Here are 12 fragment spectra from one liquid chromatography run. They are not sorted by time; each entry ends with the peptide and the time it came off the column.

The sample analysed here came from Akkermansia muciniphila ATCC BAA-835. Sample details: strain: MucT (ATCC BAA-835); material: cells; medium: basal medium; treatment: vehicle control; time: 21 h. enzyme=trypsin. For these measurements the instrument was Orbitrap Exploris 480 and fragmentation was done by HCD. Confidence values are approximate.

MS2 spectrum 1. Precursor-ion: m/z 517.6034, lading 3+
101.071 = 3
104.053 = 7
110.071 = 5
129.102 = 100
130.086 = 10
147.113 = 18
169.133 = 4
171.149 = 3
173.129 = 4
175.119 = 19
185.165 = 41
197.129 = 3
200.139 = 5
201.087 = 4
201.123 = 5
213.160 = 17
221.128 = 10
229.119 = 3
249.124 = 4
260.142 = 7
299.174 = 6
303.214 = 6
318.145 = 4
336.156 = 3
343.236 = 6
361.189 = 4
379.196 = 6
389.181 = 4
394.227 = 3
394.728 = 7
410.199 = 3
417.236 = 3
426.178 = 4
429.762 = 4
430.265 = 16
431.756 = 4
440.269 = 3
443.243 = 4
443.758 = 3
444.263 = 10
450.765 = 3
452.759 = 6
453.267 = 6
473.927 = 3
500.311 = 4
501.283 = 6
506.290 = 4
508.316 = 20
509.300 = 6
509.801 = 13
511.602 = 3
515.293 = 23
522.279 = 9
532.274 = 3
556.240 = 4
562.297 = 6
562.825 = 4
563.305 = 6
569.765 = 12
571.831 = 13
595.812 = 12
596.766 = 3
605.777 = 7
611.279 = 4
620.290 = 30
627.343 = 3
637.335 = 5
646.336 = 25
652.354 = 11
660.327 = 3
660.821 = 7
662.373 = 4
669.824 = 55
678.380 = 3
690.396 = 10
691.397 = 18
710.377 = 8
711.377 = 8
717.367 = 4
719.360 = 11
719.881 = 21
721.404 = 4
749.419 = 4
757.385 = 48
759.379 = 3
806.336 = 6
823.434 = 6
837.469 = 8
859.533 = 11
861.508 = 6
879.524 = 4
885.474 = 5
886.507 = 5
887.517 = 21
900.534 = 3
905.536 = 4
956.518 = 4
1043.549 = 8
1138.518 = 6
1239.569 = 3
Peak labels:
mz,ion
175.12,y1
532.27,y4
660.33,y5
757.39,y6
379.20,y6 2+
885.47,y7
443.24,y7 2+
956.52,y8
1043.55,y9
522.28,y9 2+
595.81,y10 2+
646.34,y11 2+
710.38,y12 2+
473.93,y12 3+
260.14,b2
361.19,b3
637.34,y11-H2O 2+
511.60,p-H2O 3+
101.07,imm Q
104.05,imm M
Best match: MKTFSAKPQEVER 99%
Eluted at 11.6 min

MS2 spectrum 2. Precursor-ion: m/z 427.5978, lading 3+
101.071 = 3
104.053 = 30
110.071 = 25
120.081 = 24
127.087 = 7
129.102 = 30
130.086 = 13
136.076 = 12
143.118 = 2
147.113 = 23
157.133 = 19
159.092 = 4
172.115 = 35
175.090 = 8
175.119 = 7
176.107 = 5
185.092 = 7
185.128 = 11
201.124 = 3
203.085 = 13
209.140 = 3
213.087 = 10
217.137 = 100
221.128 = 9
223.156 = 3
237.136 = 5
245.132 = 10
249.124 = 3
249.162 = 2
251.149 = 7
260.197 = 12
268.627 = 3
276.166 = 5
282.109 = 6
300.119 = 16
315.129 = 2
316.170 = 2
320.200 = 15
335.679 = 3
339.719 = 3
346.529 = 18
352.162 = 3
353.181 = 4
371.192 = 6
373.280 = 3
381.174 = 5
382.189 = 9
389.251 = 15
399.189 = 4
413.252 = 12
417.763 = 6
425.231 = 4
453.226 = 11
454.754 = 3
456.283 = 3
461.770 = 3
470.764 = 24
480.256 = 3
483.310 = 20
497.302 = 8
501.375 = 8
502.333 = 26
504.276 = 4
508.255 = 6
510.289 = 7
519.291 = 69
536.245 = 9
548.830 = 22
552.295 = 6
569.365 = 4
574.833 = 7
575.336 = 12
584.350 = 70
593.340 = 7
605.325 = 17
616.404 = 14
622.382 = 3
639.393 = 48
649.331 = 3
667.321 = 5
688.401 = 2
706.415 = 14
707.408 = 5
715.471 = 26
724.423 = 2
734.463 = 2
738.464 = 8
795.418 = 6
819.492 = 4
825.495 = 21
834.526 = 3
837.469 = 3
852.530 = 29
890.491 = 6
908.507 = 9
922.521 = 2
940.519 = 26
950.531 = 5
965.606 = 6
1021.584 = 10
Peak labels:
mz,ion
147.11,y1
260.20,y2
373.28,y3
501.38,y4
616.40,y5
715.47,y6
852.53,y7
965.61,y8
483.31,y8 2+
548.83,y9 2+
584.35,y10 2+
185.13,b2
316.17,b3
908.51,b8
454.75,b8 2+
1021.58,b9
129.10,y1-H2O
130.09,y1-NH3
834.53,y7-H2O
417.76,y7-H2O 2+
890.49,b8-H2O
157.13,a2
352.16,internal HVD
382.19,internal MIH
453.23,internal AMIH
456.28,internal VDKL
480.26,internal HVDK
104.05,imm M
110.07,imm H
Best match: IAMIHVDKLLK 99%
Another precursor seems to contribute: MIPDSVHLLTR, charge 3, m/z 427.90; its peaks: y1 175.12, b2 245.13, y2 276.17, y3 389.25, y4 502.33, y5 639.39, y6 738.46, y7 825.50, y8 940.52
Eluted at 26.7 min

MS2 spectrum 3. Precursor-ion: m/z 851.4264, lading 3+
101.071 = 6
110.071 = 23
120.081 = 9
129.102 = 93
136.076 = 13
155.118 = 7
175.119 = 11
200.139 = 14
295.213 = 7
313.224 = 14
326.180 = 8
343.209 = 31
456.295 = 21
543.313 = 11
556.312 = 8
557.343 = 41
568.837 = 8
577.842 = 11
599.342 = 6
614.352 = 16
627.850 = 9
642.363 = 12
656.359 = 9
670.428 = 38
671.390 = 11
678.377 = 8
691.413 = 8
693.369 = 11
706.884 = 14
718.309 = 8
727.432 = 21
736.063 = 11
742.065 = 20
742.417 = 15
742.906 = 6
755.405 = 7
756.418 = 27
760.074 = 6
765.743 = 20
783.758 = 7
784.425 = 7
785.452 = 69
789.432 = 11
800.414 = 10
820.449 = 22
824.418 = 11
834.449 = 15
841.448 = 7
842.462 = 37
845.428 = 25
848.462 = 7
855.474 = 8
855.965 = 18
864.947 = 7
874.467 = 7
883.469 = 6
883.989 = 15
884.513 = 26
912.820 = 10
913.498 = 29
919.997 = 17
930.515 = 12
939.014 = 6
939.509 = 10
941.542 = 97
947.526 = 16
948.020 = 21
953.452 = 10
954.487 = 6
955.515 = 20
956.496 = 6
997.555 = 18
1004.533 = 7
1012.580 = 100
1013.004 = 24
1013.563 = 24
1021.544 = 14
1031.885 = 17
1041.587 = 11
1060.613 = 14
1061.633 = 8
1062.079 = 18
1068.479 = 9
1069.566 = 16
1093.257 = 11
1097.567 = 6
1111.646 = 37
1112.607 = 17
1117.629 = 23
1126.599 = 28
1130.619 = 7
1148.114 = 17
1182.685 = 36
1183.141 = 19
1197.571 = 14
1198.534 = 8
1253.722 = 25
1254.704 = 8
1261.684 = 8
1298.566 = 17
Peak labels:
mz,ion
175.12,y1
693.37,y7
824.42,y8
953.45,y9
1068.48,y10
1298.57,y12
718.31,y13 2+
671.39,b6
834.45,b7
947.53,b8
1060.61,b9
1117.63,b10
1254.70,b11
627.85,b11 2+
678.38,b12 2+
742.91,b13 2+
800.41,b14 2+
864.95,b15 2+
930.52,b8-NH3
845.43,p-H2O 3+
110.07,imm H
120.08,imm F
136.08,imm Y
Best match: RSNSLLYLIGHTEDEMGGSVFAR 99%
Another precursor seems to contribute: KAITEALDAKLEEVQAQADKAAVAGVDLTLPAR, charge 4, m/z 852.22; its peaks: b2 200.14, b3 313.22, y3 343.21, y4 456.30, b5 543.31, y5 557.34, b6 614.35, y6 670.43, b7 727.43, y7 785.45, b8 842.46, b9 913.50, y9 941.54, y10 1012.58, y11 1111.65, y12 1182.69, y13 1253.72
Eluted at 41.5 min

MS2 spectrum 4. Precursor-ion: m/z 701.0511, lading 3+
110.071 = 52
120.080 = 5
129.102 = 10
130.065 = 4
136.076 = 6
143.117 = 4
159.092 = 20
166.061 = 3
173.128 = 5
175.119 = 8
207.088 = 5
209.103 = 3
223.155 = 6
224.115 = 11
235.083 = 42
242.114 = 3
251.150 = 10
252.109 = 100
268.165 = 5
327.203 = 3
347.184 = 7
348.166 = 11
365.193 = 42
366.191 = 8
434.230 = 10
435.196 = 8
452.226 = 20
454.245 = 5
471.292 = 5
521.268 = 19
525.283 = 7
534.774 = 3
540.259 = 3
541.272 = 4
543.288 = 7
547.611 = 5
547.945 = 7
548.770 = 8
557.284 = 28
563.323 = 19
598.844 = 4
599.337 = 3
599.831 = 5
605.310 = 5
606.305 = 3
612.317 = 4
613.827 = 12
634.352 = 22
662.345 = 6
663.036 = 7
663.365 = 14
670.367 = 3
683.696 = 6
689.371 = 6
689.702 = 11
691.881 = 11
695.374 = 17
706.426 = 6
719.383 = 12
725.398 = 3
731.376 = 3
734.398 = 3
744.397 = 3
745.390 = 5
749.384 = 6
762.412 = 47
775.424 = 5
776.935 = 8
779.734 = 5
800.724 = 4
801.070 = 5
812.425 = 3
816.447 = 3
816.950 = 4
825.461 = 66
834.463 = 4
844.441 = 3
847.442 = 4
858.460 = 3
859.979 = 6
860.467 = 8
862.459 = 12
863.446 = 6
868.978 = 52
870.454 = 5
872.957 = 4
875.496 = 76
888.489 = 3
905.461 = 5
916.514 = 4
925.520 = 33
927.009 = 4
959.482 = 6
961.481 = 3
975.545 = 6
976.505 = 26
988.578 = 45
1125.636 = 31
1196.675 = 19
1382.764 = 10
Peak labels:
mz,ion
175.12,y1
521.27,y5
634.35,y6
762.41,y7
875.50,y8
988.58,y9
1125.64,y10
563.32,y10 2+
1196.68,y11
598.84,y11 2+
1382.76,y12
691.88,y12 2+
776.94,y14 2+
825.46,y15 2+
868.98,y16 2+
925.52,y17 2+
663.04,y18 3+
252.11,b2
365.19,b3
452.23,b4
606.31,b6
719.38,b7
905.46,b8
976.51,b9
557.28,b10 2+
613.83,b11 2+
670.37,b12 2+
734.40,b13 2+
834.46,b15 2+
744.40,y7-H2O
745.39,y7-NH3
816.95,y15-NH3 2+
859.98,y16-H2O 2+
860.47,y16-NH3 2+
916.51,y17-H2O 2+
235.08,b2-NH3
347.18,b3-H2O
348.17,b3-NH3
435.20,b4-NH3
959.48,b9-NH3
548.77,b10-NH3 2+
605.31,b11-NH3 2+
725.40,b13-H2O 2+
224.12,a2
695.37,p-NH3 3+
209.10,internal AH
223.16,internal HL-CO
242.11,internal SPG
251.15,internal HL
268.17,internal PGL
454.25,internal PGLW
525.28,internal PGLWA
662.35,internal PGLWAH
110.07,imm H
159.09,imm W
663.37,y18 3+ isotope
Best match: NHLSPGLWAHLIQLSGTTR 99%
Eluted at 37.0 min

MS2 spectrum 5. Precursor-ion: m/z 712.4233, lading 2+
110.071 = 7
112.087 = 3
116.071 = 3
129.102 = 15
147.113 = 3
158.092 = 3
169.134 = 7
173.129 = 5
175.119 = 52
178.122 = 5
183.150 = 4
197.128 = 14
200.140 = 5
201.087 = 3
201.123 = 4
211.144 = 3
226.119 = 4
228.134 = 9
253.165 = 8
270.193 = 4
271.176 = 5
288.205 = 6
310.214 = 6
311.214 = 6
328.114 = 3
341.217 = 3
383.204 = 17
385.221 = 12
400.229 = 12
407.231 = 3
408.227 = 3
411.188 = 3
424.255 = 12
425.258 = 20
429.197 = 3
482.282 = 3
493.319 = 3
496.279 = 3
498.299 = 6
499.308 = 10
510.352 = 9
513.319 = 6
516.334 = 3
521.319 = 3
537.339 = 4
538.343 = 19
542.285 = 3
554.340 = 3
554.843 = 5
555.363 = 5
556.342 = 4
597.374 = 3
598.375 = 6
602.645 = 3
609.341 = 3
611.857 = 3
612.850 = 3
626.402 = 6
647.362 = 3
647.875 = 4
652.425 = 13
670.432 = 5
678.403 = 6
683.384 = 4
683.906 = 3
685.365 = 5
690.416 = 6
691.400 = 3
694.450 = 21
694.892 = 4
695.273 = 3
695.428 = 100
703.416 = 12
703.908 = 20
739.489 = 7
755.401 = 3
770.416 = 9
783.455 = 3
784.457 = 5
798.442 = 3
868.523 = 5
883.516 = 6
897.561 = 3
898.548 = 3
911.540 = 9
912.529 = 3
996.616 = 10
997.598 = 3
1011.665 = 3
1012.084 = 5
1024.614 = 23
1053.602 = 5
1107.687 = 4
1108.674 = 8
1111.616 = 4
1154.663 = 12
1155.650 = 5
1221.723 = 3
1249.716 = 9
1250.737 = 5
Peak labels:
mz,ion
175.12,y1
400.23,y3
513.32,y4
626.40,y5
739.49,y6
868.52,y7
1053.60,y9
1154.66,y10
270.19,b2
685.37,b6
798.44,b7
911.54,b8
1024.61,b9
1249.72,b11
158.09,y1-NH3
383.20,y3-NH3
496.28,y4-NH3
647.36,y11-NH3 2+
253.17,b2-NH3
996.62,a9
703.42,p-H2O 2+
703.91,p-NH3 2+
112.09,imm R-NH3
Best match: LRTGQEIILPQR 99%
Eluted at 21.3 min

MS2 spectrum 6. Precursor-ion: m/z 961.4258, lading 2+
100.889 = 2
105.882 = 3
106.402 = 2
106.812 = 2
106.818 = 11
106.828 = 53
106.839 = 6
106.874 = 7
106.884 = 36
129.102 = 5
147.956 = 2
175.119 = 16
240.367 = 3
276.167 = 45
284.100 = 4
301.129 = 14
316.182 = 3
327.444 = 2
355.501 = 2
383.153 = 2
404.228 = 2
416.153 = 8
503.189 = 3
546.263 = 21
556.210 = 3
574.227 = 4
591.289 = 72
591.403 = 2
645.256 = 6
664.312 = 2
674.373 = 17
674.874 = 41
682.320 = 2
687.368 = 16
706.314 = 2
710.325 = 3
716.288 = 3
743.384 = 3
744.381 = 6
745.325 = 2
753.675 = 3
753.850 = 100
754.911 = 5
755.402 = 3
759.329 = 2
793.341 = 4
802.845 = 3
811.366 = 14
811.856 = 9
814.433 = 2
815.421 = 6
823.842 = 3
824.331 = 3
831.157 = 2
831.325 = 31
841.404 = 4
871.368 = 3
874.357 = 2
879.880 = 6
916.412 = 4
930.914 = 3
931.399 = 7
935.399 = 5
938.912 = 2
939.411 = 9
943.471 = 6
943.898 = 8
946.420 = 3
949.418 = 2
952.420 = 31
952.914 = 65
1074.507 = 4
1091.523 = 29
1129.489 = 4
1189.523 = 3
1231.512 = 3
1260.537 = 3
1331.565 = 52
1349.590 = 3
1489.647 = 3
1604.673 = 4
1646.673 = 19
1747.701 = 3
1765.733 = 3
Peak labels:
mz,ion
175.12,y1
276.17,y2
591.29,y4
706.31,y5
793.34,y6
1091.52,y9
546.26,y9 2+
710.33,y13 2+
753.85,y14 2+
811.37,y15 2+
879.88,y16 2+
301.13,b2
416.15,b3
503.19,b4
574.23,b5
645.26,b6
716.29,b7
831.33,b8
1129.49,b11
1331.57,b13
759.33,b14 2+
1646.67,b15
823.84,b15 2+
1747.70,b16
874.36,b16 2+
1074.51,y9-NH3
1189.52,y10-NH3
1260.54,y11-NH3
1489.65,y14-NH3
745.33,y14-NH3 2+
1604.67,y15-NH3
802.85,y15-NH3 2+
871.37,y16-NH3 2+
556.21,b5-H2O
952.42,p-H2O 2+
952.91,p-NH3 2+
Best match: YHDSAAADAARSDWETR 99%
Eluted at 17.3 min

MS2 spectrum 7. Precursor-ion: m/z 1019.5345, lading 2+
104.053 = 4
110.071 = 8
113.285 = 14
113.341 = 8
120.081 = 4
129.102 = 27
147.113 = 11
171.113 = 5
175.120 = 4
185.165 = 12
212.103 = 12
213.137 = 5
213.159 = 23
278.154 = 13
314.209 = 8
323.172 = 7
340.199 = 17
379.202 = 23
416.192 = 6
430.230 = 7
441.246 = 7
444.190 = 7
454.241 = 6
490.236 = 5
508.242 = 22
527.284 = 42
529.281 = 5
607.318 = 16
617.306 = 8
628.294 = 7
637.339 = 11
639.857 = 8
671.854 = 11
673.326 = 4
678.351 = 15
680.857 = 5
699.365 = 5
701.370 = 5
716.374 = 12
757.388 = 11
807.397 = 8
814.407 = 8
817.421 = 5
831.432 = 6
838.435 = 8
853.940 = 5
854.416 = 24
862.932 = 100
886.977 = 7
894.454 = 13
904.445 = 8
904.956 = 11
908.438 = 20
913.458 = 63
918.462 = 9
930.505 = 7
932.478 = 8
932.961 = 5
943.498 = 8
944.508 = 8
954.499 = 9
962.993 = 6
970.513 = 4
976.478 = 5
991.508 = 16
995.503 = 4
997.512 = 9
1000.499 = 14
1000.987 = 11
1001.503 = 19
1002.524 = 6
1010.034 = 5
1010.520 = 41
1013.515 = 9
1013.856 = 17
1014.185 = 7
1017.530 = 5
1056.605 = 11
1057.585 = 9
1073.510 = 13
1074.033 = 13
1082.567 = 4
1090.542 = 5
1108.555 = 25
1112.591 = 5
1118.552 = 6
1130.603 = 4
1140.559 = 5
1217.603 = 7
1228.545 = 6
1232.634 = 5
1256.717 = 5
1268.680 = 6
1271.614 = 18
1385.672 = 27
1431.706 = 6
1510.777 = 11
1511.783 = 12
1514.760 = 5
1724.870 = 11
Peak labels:
mz,ion
147.11,y1
278.15,y2
379.20,y3
508.24,y4
607.32,y5
678.35,y6
807.40,y7
908.44,y8
1108.56,y10
1271.61,y11
1385.67,y12
757.39,y13 2+
814.41,y14 2+
1724.87,y15
862.93,y15 2+
913.46,y16 2+
962.99,y17 2+
213.16,b2
314.21,b3
930.51,b8
1017.53,b9
1130.60,b10
680.86,b12 2+
716.37,b13 2+
129.10,y1-H2O
490.24,y4-H2O
1090.54,y10-H2O
853.94,y15-H2O 2+
854.42,y15-NH3 2+
904.45,y16-H2O 2+
904.96,y16-NH3 2+
1000.50,b9-NH3
1112.59,b10-H2O
671.85,b12-H2O 2+
185.17,a2
1010.52,p-H2O 2+
171.11,internal AV
212.10,internal PN
340.20,internal PNK
441.25,internal TPNK
454.24,internal PNKN
617.31,internal PNKNY
104.05,imm M
Best match: LVTPNKNYSITEAVETMK 99%
Eluted at 29.6 min

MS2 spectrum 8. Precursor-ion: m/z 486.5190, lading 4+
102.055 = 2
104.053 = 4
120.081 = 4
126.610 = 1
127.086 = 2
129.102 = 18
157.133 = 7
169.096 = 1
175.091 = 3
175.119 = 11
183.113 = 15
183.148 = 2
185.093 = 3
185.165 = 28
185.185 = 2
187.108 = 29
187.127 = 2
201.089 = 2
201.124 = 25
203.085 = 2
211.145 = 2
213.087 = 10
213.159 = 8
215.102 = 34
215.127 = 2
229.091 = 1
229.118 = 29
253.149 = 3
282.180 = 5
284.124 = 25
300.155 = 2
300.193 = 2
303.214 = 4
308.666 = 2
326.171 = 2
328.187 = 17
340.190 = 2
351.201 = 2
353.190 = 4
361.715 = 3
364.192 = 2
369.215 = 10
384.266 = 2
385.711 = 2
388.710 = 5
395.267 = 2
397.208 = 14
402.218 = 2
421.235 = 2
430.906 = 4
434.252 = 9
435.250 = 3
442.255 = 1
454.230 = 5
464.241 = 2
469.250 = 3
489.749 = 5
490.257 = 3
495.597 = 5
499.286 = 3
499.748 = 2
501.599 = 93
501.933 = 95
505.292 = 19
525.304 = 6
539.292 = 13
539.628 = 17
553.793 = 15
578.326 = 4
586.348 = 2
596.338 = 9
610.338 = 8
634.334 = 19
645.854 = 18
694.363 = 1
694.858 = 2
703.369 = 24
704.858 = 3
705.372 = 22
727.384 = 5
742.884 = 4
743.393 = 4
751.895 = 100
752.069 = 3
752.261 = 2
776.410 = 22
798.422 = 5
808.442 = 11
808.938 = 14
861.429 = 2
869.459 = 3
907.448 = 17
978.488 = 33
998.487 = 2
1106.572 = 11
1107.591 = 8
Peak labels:
mz,ion
175.12,y1
303.21,y2
434.25,y3
505.29,y4
253.15,y4 2+
634.33,y5
705.37,y6
353.19,y6 2+
776.41,y7
388.71,y7 2+
907.45,y8
454.23,y8 2+
978.49,y9
489.75,y9 2+
1106.57,y10
553.79,y10 2+
610.34,y11 2+
645.85,y12 2+
430.91,y12 3+
703.37,y13 2+
469.25,y13 3+
751.90,y14 2+
501.60,y14 3+
808.44,y15 2+
539.29,y15 3+
229.12,b2
328.19,b3
308.67,y5-H2O 2+
694.36,y13-H2O 2+
694.86,y13-NH3 2+
742.88,y14-H2O 2+
201.12,a2
300.19,a3
175.09,internal AM-CO
183.15,internal LP-CO
185.09,internal PD-CO
185.17,internal VL-CO
187.11,internal DV-CO
201.09,internal AE
203.09,internal AM
211.15,internal LP
213.09,internal PD
213.16,internal VL
215.10,internal DV
284.12,internal PDA
300.16,internal DAL
326.17,internal LPD
397.21,internal LPDA
402.22,internal KAMA
525.30,internal PDALK
596.34,internal PDALKA
102.06,imm E
104.05,imm M
501.93,y14 3+ isotope
539.63,y15 3+ isotope
808.94,y15 2+ isotope
Best match: LDVLPDALKAMAAEAMKR 99%
Eluted at 43.3 min

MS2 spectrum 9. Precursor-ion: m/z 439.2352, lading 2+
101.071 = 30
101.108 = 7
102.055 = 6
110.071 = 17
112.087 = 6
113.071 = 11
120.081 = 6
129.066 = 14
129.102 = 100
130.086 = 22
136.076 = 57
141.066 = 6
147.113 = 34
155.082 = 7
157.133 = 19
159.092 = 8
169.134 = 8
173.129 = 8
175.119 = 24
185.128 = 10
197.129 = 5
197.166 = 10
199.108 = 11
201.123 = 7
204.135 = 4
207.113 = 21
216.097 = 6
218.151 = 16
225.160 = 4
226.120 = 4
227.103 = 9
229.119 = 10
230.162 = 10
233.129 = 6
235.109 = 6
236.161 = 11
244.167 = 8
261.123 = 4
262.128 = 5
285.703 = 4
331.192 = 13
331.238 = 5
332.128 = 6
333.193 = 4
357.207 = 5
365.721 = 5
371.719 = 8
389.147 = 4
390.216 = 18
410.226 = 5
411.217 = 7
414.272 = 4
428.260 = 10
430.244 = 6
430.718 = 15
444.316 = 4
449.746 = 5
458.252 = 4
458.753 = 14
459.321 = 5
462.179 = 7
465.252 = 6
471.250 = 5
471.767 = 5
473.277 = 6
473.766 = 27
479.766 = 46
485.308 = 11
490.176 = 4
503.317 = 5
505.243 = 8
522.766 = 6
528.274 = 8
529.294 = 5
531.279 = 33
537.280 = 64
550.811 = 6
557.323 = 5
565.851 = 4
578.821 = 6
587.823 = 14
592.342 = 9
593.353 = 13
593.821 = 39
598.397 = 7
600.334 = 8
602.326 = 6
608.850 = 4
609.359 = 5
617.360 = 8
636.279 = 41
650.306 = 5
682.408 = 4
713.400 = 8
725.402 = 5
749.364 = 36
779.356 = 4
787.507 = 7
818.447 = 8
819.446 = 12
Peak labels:
mz,ion
147.11,y1
333.19,y2
390.22,y3
505.24,y4
636.28,y5
749.36,y6
129.10,y1-H2O
130.09,y1-NH3
225.16,b2-NH3
101.11,a1
430.72,p-NH3 2+
159.09,imm W
Best match: KIMDGWK 99%
Another precursor seems to contribute: ALKTALTNTAIAK, charge 3, m/z 439.27; its peaks: b2 185.13, y2 218.15, b4 414.27, b5 485.31, y5 503.32, b6 598.40, y6 617.36
Eluted at 16.9 min

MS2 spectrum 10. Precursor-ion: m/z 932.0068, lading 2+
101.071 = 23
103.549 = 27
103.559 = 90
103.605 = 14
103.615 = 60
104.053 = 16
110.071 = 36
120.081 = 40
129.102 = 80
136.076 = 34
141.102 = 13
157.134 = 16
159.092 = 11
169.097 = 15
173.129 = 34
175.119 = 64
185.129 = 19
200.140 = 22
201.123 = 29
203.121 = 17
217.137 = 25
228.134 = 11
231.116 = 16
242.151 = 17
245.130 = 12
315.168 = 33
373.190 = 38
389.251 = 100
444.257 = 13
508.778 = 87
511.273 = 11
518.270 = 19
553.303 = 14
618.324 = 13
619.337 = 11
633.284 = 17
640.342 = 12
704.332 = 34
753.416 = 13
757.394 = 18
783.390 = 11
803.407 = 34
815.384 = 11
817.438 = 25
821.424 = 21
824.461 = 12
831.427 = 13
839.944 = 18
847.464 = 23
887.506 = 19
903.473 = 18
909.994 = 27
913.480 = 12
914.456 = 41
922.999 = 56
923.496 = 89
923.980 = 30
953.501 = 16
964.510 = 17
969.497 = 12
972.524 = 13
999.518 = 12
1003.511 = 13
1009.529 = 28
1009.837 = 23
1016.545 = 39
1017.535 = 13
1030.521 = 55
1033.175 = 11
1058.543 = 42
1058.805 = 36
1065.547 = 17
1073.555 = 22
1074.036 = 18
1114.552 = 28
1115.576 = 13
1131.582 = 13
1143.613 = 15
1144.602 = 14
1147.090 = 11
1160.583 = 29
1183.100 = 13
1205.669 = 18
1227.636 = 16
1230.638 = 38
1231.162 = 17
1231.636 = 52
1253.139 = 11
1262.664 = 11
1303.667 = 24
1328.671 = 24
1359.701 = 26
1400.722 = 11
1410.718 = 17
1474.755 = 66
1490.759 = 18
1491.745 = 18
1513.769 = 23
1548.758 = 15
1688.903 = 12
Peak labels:
mz,ion
175.12,y1
389.25,y3
618.32,y5
887.51,y7
1016.55,y8
508.78,y8 2+
1131.58,y9
783.39,y13 2+
839.94,y14 2+
185.13,b2
619.34,b6
847.46,b8
1359.70,b12
1474.76,b13
1688.90,b15
757.39,y6-NH3
999.52,y8-NH3
1114.55,y9-NH3
1227.64,y10-NH3
1328.67,y11-NH3
1490.76,y12-H2O
1491.75,y12-NH3
1548.76,y13-NH3
831.43,y14-NH3 2+
157.13,a2
923.00,p-H2O 2+
923.50,p-NH3 2+
242.15,internal AIG
136.08,imm Y
Best match: LAIGYTLDELRNDITR 99%
Eluted at 41.2 min

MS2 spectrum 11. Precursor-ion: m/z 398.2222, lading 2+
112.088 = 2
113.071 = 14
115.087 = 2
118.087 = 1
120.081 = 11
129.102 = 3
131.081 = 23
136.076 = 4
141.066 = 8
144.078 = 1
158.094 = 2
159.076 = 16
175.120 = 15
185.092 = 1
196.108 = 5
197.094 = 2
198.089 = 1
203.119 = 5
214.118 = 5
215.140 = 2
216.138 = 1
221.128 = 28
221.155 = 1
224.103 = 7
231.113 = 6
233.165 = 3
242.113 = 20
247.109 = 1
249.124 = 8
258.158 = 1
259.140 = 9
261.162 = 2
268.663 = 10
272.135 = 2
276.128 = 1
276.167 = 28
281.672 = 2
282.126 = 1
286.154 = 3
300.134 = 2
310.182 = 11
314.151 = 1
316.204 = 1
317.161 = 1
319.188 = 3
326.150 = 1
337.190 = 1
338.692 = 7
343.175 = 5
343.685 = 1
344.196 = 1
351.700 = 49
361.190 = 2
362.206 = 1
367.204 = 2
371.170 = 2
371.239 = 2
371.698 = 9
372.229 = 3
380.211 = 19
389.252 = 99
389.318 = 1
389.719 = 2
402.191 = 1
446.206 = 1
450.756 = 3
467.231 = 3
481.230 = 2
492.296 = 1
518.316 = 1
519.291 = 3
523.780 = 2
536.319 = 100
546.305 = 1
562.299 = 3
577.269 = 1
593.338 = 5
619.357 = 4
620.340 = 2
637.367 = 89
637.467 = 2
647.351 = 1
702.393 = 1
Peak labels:
mz,ion
175.12,y1
276.17,y2
389.25,y3
536.32,y4
268.66,y4 2+
637.37,y5
319.19,y5 2+
159.08,b2
158.09,y1-NH3
258.16,y2-H2O
259.14,y2-NH3
371.24,y3-H2O
372.23,y3-NH3
519.29,y4-NH3
619.36,y5-H2O
620.34,y5-NH3
310.18,y5-H2O 2+
141.07,b2-H2O
242.11,b3-H2O
131.08,a2
215.14,internal LT
221.13,internal TF-CO
231.11,internal TF-H2O
233.17,internal FL-CO
249.12,internal TF
261.16,internal FL
344.20,internal TFL-H2O
362.21,internal TFL
112.09,imm R-NH3
120.08,imm F
Best match: GTTFLTR 99%
Eluted at 18.5 min

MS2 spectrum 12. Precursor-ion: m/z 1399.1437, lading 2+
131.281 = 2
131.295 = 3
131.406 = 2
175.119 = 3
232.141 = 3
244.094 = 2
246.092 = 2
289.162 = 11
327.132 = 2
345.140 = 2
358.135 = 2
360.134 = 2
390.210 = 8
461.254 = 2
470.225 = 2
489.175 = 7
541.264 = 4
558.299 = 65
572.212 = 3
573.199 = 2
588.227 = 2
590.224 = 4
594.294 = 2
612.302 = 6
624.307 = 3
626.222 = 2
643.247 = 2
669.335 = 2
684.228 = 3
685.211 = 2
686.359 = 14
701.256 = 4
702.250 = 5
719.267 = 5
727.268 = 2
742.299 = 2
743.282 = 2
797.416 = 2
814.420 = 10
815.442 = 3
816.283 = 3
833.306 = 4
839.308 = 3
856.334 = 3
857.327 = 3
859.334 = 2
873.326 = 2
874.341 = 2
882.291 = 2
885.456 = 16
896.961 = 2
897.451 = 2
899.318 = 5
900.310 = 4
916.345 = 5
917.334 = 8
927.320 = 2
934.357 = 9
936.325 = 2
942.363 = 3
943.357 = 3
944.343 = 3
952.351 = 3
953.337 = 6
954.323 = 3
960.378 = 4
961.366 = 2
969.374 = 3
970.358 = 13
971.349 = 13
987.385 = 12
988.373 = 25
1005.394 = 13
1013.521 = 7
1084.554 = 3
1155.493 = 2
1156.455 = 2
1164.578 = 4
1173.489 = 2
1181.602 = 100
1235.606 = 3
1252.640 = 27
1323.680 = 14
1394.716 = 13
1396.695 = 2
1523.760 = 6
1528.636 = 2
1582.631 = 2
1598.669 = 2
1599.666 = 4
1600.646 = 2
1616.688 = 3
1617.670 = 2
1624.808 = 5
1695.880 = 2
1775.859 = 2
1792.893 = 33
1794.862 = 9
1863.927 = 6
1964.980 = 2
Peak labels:
mz,ion
175.12,y1
232.14,y2
289.16,y3
390.21,y4
558.30,y6
686.36,y7
814.42,y8
885.46,y9
1013.52,y10
1084.55,y11
1181.60,y12
1252.64,y13
1323.68,y14
1394.72,y15
1523.76,y16
1624.81,y17
1792.89,y19
896.96,y19 2+
1863.93,y20
1964.98,y21
246.09,b2
360.13,b3
489.18,b4
590.22,b5
719.27,b6
833.31,b7
934.36,b8
1005.39,b9
1173.49,b11
1616.69,b16
669.34,y7-NH3
1164.58,y12-NH3
1235.61,y13-NH3
1775.86,y19-NH3
572.21,b5-H2O
573.20,b5-NH3
701.26,b6-H2O
816.28,b7-NH3
916.35,b8-H2O
917.33,b8-NH3
987.39,b9-H2O
988.37,b9-NH3
1156.46,b11-NH3
1528.64,b15-NH3
1598.67,b16-H2O
1599.67,b16-NH3
244.09,internal NE
327.13,internal NET-H2O
345.14,internal NET
358.14,internal NNE
470.23,internal PATEA
541.26,internal PATEAA
624.31,internal PAQAQQ
Best match: MNNETENTAPATEAAAPAQAQQPATGGR 99%
Eluted at 15.6 min